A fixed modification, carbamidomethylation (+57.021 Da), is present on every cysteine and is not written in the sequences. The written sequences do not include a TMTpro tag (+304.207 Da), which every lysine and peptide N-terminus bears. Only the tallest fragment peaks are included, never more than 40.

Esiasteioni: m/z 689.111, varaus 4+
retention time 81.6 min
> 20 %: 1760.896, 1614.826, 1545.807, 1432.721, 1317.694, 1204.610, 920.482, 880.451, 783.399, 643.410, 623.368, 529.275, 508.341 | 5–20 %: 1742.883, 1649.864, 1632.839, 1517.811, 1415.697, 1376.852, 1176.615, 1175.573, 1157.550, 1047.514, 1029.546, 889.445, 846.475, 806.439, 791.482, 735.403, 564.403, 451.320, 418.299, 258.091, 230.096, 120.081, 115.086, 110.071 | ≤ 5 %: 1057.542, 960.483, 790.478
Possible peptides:
  VMAEANHFIDLSQIPCN[+0.9840]GK (0.99)
Modified residues: deamidation on N17
Molecular formula: C108[13C]14H195N27[15N]4O36S2
Monoisotopic mass: 2752.4174 Da
Matched intensity: 83%
Bond coverage: 16 of 18
Protein match: UDP-N-acetylglucosamine--peptide N-acetylglucosaminyltransferase 110 kDa subunit (Ogt, P56558)
Position in protein: 595-613
Species: Rattus norvegicus
Neutral mass: 2752.415 Da
Ion assignments:
* 451.320 = y1
* 508.341 = y2
* 623.368 = y3
* 783.399 = y4
* 880.451 = y5
* 1175.573 = y18++
* 735.403 = b4
* 806.439 = b5
* 920.482 = b6
* 1057.542 = b7
* 529.275 = b7++
* 1204.610 = b8
* 1317.694 = b9
* 1432.721 = b10
* 1545.807 = b11
* 1632.839 = b12
* 1760.896 = b13
* 1415.697 = b10-NH3
* 1614.826 = b12-H2O
* 1742.883 = b13-H2O
* 1029.546 = a7
* 1176.615 = a8
* 1517.811 = a11
* 230.096 = internal PC-CO
* 258.091 = internal PC
* 110.071 = H immonium
* 120.081 = F immonium

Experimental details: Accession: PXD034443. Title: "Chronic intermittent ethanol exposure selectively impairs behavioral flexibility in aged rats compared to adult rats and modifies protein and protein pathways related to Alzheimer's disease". Species of origin: Rattus norvegicus. Sample conditions: material: hippocampus; time: aged (70 weeks old at start); tmt mix: ethanol gavage and water gavage rats; fraction: 3. Proteins were digested with trypsin. Measurements were performed with Q Exactive HF as the instrument.